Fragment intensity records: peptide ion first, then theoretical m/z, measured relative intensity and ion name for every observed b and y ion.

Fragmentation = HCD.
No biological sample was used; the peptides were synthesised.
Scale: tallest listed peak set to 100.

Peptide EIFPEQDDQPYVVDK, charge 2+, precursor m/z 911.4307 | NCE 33
243.134 (100) [b2]
720.393 (83) [y6]
1432.659 (72) [y12]
262.140 (71) [y2]
361.208 (70) [y3]
716.833 (55) [y12^2]
147.113 (44) [y1]
1206.564 (33) [y10]
460.277 (28) [y4]
1335.606 (28) [y11]
790.367 (26) [y13^2]
1078.505 (22) [y9]
963.478 (22) [y8]

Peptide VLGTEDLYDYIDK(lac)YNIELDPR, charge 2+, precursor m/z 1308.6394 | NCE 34
272.172 (100) [y2]
175.119 (10) [y1]
1334.659 (7) [y10]
1219.632 (5) [y9]
629.325 (5) [y5]
1019.516 (5) [y8]
856.452 (4) [y7]
1447.743 (3) [y11]
615.298 (3) [b6]
213.160 (3) [b2]
1725.833 (3) [y13]
1610.806 (2) [y12]
1888.896 (2) [y14]
500.271 (2) [b5]
500.283 (2) [y4]
742.409 (1) [y6]
728.383 (1) [b7]
1006.473 (1) [b9]
270.181 (1) [b3]
891.446 (1) [b8]
371.229 (1) [b4]

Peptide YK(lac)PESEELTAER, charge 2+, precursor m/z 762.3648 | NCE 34
1160.543 (100) [y10]
934.448 (14) [y8]
364.187 (14) [b2]
580.775 (9) [y10^2]
1063.490 (6) [y9]
718.373 (5) [y6]
175.119 (5) [y1]
476.246 (3) [y4]
589.330 (3) [y5]
847.416 (2) [y7]
680.833 (2) [y11^2]
375.199 (1) [y3]
304.162 (1) [y2]

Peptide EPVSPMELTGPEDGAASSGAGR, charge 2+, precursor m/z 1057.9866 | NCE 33
1131.503 (100) [y13]
1232.550 (95) [y14]
733.359 (79) [y9]
1345.634 (42) [y15]
1074.481 (41) [y12]
1702.770 (40) [y18]
1474.677 (21) [y16]
534.263 (16) [y6]
1789.802 (14) [y19]
848.386 (14) [y10]
605.300 (13) [y7]
447.231 (13) [y5]
1605.717 (11) [y17]
360.199 (9) [y4]
175.119 (9) [y1]
413.203 (9) [b4]
227.103 (7) [b2]
232.140 (7) [y2]
676.337 (6) [y8]
641.296 (5) [b6]
977.428 (5) [y11]
326.171 (5) [b3]
303.178 (4) [y3]
770.339 (4) [b7]

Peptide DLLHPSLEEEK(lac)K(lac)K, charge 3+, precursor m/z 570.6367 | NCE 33
805.430 (100) [y5]
347.229 (89) [y2]
547.345 (86) [y3]
479.261 (84) [b4]
676.388 (77) [y4]
1231.642 (72) [y9]
663.346 (53) [b6]
905.473 (47) [b8]
776.430 (45) [b7]
229.118 (40) [b2]
934.473 (34) [y6]
147.113 (30) [y1]
1034.515 (17) [b9]
616.324 (13) [y9^2]
453.240 (11) [b8^2]
1134.589 (8) [y8]
274.176 (8) [y3^2]
684.854 (7) [y10^2]
240.134 (7) [b4^2]
576.314 (6) [b5]
403.219 (4) [y5^2]
741.396 (4) [y11^2]

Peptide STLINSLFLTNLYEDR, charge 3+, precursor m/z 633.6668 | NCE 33
582.252 (100) [y4]
910.427 (83) [y7]
809.379 (62) [y6]
175.119 (46) [y1]
695.336 (44) [y5]
1023.511 (37) [y8]
1170.579 (33) [y9]
290.146 (32) [y2]
419.188 (31) [y3]
189.087 (19) [b2]
302.171 (17) [b3]
415.255 (10) [b4]
616.330 (10) [b6]
729.414 (5) [b7]
1370.695 (4) [y11]
876.483 (4) [b8]
529.298 (4) [b5]
1283.663 (4) [y10]
1484.738 (3) [y12]

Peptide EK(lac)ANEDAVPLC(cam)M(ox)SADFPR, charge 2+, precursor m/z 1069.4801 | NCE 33
419.240 (100) [y3]
330.166 (71) [b2]
1026.474 (57) [b9]
175.119 (51) [y1]
401.203 (47) [b3]
272.172 (45) [y2]

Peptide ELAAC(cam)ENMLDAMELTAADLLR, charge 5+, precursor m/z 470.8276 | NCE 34
175.119 (100) [y1]
314.171 (14) [b3]
288.203 (12) [y2]
385.208 (7) [b4]
243.134 (7) [b2]
401.287 (6) [y3]

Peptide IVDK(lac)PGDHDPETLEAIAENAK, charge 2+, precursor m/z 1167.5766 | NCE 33
1285.663 (100) [y12]
532.273 (70) [y5]
332.193 (58) [y3]
903.929 (56) [y17^2]
1049.490 (46) [b9]
645.357 (32) [y6]
213.160 (27) [b2]
461.235 (26) [y4]
147.113 (24) [y1]
716.394 (23) [y7]
1275.585 (23) [b11]
1003.987 (20) [y18^2]
1094.524 (20) [b20^2]
218.150 (20) [y2]
809.883 (19) [b14^2]

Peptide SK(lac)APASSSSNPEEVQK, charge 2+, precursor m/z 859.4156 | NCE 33
288.155 (100) [b2]
359.193 (97) [b3]
1359.639 (92) [y13]
729.378 (60) [y6]
1191.549 (41) [y11]
680.323 (27) [y13^2]
1104.517 (23) [y10]
1430.676 (22) [y14]
1262.586 (21) [y12]
1017.485 (19) [y9]
930.453 (15) [y8]
374.240 (12) [y3]
843.421 (11) [y7]
275.171 (10) [y2]
715.842 (10) [y14^2]
503.282 (9) [y4]
147.113 (6) [y1]
527.282 (3) [b5]
614.314 (2) [b6]
632.325 (2) [y5]
456.245 (2) [b4]
989.453 (1) [b10]
438.209 (1) [b9^2]

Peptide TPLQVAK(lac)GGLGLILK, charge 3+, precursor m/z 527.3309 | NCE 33
770.513 (100) [y8]
543.386 (66) [y5]
539.319 (43) [b5]
440.250 (42) [b4]
610.356 (35) [b6]
260.197 (28) [y2]
713.492 (26) [y7]
373.281 (17) [y3]
656.471 (17) [y6]
147.113 (15) [y1]
970.630 (12) [y9]
924.515 (11) [b9]
405.740 (8) [b7^2]
485.818 (8) [y9^2]
199.108 (7) [b2]
434.250 (7) [b8^2]
486.365 (6) [y4]
660.898 (5) [b13^2]
810.472 (5) [b7]
328.739 (5) [y6^2]
312.192 (5) [b3]

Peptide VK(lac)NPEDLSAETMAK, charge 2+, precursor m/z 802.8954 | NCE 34
1191.556 (100) [y11]
300.192 (70) [b2]
1305.599 (44) [y12]
147.113 (37) [y1]
414.235 (31) [b3]
737.350 (29) [y7]
218.150 (20) [y2]
450.238 (18) [y4]
850.434 (17) [y8]
579.281 (16) [y5]
965.461 (16) [y9]
349.190 (9) [y3]
650.318 (9) [y6]
1094.503 (7) [y10]

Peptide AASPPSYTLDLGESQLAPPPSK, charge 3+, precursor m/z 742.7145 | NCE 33
147.113 (100) [y1]
525.303 (91) [y5]
709.424 (54) [y7]
1003.473 (22) [b10]
230.114 (22) [b3]
143.081 (21) [b2]
428.250 (18) [y4]
596.340 (16) [y6]
950.489 (16) [y18^2]
327.166 (15) [b4]

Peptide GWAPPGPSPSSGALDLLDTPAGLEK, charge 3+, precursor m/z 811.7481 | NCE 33
830.425 (100) [y8]
614.351 (81) [y6]
244.108 (69) [b2]
943.509 (67) [y9]
715.398 (54) [y7]
446.261 (27) [y4]
1377.643 (24) [b15]
934.442 (23) [b10]
147.113 (21) [y1]
1149.532 (20) [b13]
315.145 (20) [b3]
276.155 (17) [y2]
1171.620 (16) [y11]
1060.050 (15) [y22^2]
412.198 (15) [b4]
1056.594 (14) [y10]
517.298 (9) [y5]
389.239 (8) [y3]
1262.616 (8) [b14]
1490.727 (7) [b16]